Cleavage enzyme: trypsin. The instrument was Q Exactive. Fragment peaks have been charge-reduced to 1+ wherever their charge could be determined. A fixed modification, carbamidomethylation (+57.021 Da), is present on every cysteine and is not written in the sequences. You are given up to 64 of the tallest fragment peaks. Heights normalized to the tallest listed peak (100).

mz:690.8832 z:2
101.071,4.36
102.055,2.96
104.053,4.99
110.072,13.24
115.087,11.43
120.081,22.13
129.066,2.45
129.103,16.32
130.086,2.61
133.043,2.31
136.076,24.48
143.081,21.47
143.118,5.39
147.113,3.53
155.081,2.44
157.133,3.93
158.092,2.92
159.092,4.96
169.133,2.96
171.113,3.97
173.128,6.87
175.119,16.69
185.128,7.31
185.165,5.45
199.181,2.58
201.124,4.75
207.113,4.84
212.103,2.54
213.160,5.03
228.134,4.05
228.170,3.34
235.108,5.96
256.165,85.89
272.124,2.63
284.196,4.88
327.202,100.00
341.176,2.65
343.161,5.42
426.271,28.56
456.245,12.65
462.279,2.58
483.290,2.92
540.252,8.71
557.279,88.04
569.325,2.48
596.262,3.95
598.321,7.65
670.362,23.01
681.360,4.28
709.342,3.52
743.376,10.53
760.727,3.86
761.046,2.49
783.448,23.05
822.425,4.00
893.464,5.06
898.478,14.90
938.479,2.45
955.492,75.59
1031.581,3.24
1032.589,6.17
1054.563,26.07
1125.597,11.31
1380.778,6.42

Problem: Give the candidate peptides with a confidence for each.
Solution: {"(+43.01)-VLAVGDLLPNGNR": "90%"}

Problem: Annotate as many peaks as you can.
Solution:
y(1): 175.119
y(5): 557.279
y(6): 670.362
y(7): 783.448
y(8): 898.478
y(9): 955.492
y(10): 1054.563
y(11): 1125.597
b(1): 143.081
b(2): 256.165
b(3): 327.202
b(4): 426.271
b(5): 483.290
b(6): 598.321
y(1)-NH3: 158.092
y(5)-NH3: 540.252
a(1): 115.087
a(2): 228.170
int(AV-CO): 143.118
int(LA-CO): 157.133
int(AV): 171.113
int(LA): 185.128
int(PN): 212.103
int(AVG): 228.134
int(VGD): 272.124
int(LAV): 284.196
int(AVGD): 343.161

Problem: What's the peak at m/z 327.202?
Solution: Peak m/z 327.202 -> b(3): the first 3 residues (VLA), charge 1+.

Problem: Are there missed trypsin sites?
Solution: No missed sites.

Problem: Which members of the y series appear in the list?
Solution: y1, y5, y6, y7, y8, y9, y10 and y11.